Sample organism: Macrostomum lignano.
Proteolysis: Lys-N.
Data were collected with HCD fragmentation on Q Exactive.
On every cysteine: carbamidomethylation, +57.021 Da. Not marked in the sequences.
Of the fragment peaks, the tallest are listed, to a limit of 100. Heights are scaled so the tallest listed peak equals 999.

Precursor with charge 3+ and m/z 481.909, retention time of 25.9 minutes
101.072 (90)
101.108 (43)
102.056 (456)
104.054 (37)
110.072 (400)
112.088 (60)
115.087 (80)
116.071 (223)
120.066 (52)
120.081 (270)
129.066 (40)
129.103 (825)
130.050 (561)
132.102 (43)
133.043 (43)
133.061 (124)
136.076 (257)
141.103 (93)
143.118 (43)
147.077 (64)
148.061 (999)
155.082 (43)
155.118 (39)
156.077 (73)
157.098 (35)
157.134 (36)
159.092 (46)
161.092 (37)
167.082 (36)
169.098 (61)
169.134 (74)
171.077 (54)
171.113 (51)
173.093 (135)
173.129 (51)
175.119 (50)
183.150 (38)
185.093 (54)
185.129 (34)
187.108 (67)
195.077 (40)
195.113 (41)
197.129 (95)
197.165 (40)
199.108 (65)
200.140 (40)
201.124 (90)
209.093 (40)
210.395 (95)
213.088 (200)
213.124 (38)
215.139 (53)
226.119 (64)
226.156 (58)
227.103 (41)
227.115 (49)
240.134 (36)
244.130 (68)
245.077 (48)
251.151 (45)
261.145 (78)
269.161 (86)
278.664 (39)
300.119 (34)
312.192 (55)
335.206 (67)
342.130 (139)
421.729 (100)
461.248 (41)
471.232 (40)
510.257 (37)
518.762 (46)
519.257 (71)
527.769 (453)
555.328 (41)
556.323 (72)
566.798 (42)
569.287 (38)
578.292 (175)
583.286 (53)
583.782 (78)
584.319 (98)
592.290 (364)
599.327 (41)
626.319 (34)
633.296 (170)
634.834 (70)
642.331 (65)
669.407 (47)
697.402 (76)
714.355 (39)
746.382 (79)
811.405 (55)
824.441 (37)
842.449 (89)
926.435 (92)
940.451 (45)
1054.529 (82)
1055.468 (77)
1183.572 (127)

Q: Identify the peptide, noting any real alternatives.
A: KDQNRLSPDEIE
Confidence: near certain
Next best: none

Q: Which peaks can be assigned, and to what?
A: y1+ = 148.061, y2+ = 261.145, b2+ = 244.130, b5+ = 642.331, b7+ = 842.449, b7++ = 421.729, b9+ = 1054.529, b9++ = 527.769, b10+ = 1183.572, b10++ = 592.290, y1-H2O+ = 130.050, y8-NH3++ = 471.232, b2-H2O+ = 226.119, b2-NH3+ = 227.103, b7-H2O+ = 824.441, b8-H2O++ = 461.248, b9-H2O++ = 518.762, b9-NH3++ = 519.257, b10-H2O++ = 583.286, b10-NH3++ = 583.782, a1+ = 101.108, int. SPD = 300.119, int. PDE = 342.130, imm(Q) = 101.072, imm(E) = 102.056, imm(R-NH3) = 112.088

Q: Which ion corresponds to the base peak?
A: The ion y1+ gives the peak at m/z 148.061; it corresponds to the last residue (E), charge 1+.